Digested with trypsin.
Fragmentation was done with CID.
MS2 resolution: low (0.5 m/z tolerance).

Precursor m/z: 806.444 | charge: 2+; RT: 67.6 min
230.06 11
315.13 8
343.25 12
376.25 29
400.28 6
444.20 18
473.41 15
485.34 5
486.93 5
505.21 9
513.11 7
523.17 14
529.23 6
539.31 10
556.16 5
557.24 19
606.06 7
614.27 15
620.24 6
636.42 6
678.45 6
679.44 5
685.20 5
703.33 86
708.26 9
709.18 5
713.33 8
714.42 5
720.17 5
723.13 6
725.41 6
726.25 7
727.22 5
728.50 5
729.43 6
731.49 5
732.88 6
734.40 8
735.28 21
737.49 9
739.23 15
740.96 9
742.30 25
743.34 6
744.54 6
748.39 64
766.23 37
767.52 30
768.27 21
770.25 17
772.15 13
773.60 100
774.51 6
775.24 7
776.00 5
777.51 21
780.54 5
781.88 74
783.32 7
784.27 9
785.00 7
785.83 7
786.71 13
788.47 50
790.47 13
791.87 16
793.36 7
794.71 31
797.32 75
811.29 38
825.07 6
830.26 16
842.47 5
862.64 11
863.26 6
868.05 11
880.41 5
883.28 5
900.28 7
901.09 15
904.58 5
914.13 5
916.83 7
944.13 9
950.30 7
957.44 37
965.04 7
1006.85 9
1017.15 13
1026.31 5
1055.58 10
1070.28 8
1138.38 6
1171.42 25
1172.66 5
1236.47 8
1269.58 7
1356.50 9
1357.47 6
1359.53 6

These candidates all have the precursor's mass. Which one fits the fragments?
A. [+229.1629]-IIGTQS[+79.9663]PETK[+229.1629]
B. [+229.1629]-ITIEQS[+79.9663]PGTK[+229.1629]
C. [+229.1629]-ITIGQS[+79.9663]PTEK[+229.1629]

Answer C: [+229.1629]-ITIGQS[+79.9663]PTEK[+229.1629].

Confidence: 99%
Annotated peaks: 376.25 y1, 505.21 y2, 703.33 y4, 1269.58 y9, 343.25 b1, 444.20 b2, 557.24 b3, 614.27 b4, 742.30 b5, 1236.47 b9, 957.44 y7-H3PO4, 1171.42 y9-H3PO4, 539.31 b3-H2O, 725.41 b5-NH3, 811.29 b6-H3PO4, 1138.38 b9-H3PO4, 315.13 a1, 529.23 a3, 797.32 prec-H2O^2+, 743.34 b5 iso1